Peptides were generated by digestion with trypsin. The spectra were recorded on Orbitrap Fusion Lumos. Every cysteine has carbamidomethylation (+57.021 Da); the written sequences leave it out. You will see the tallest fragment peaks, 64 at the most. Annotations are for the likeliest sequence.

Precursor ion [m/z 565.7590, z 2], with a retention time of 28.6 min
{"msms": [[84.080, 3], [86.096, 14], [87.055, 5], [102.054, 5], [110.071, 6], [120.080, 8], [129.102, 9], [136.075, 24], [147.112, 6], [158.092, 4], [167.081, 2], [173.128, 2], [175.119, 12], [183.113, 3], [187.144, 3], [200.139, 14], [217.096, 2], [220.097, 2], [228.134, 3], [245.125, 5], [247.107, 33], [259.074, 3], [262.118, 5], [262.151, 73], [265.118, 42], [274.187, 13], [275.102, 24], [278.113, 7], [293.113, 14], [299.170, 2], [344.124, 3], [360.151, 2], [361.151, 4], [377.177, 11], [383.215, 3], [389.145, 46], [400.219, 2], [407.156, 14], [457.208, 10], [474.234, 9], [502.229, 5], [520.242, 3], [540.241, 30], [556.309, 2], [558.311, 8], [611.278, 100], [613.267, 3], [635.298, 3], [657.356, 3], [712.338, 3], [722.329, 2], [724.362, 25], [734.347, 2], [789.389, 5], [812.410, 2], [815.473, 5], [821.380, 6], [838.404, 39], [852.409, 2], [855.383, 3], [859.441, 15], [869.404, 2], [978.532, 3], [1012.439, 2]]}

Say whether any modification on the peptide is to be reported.
No reportable modification.

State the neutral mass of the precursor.
1129.503 Da, obtained as 2 × (m/z − 1.00728).

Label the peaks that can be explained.
175.119: y1 +R; 262.151: y2 +S; 377.177: y3 +D; 540.241: y4 +Y; 611.278: y5 +A; 724.362: y6 +I; 838.404: y7 +N; 293.113: b2 +EY; 407.156: b3 +N; 520.242: b4 +I; 158.092: y1-NH3; 245.125: y2-NH3; 360.151: y3-NH3; 821.380: y7-NH3; 275.102: b2-H2O; 389.145: b3-H2O; 502.229: b4-H2O; 102.054: a1; 265.118: a2; 200.139: internal-NI-CO; 228.134: internal-NI; 278.113: internal-YN; 299.170: internal-NIA; 86.096: Imm-L/I; 87.055: Imm-N; 136.075: Imm-Y

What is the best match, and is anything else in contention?
EYNIAYDSR, probability 0.99

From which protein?
Long-chain fatty acid--CoA ligase (CTI18_02570, A0A2G8IA38), residues 522 to 530; it is shared, with other genes numbering 12.

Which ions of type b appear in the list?
b2, b3 and b4.

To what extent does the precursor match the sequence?
Calculation gives m/z 565.7593, hence an error of -0.5 ppm.

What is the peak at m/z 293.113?
m/z 293.113 is b2: the first 2 residues (EY), charge 1+.